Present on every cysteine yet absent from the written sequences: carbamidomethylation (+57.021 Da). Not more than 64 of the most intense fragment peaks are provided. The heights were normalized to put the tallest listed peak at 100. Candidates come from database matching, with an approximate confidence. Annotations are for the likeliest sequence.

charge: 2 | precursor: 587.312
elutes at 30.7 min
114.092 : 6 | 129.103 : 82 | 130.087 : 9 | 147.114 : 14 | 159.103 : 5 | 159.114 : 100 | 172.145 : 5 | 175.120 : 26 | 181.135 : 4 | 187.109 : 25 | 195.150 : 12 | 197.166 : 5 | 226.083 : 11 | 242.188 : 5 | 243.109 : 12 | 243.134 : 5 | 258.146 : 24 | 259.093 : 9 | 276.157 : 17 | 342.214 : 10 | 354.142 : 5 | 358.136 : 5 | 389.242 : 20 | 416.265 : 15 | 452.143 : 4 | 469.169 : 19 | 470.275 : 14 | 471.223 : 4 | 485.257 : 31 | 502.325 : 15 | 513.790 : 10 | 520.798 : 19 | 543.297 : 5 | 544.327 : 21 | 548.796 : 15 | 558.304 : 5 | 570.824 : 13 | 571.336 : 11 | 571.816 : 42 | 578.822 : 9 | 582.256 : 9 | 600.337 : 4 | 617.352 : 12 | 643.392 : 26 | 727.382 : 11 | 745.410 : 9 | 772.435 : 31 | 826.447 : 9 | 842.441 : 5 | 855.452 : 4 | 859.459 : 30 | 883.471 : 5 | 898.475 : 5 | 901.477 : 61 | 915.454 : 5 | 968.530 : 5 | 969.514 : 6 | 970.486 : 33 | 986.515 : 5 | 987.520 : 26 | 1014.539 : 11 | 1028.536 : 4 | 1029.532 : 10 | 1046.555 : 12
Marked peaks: 129.103 (y1-H2O); 130.087 (y1-NH3); 147.114 (y1); 159.114 (a2); 187.109 (b2); 258.146 (y2-H2O); 276.157 (y2); 358.136 (internal-NQD); 389.242 (y3); 471.223 (internal-NQDL); 485.257 (y8-H2O²⁺); 502.325 (y4); 600.337 (y5-NH3); 617.352 (y5); 745.410 (y6); 842.441 (y7-NH3); 859.459 (y7); 898.475 (b8); 969.514 (y8-H2O); 970.486 (y8-NH3); 987.520 (y8)
Peptide call: SVQNQDLIEK (prob. 99%)
PTMs: none
Formula: C49H84N14O19
Matched intensity: 47%
Bonds covered: 8 of 9
Protein's organism: Homo sapiens
Measured neutral mass: 1172.609 Da
Order taken from the database: S1-V2

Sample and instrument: The specimen is from Homo sapiens. For these spectra the fragmentation method was HCD.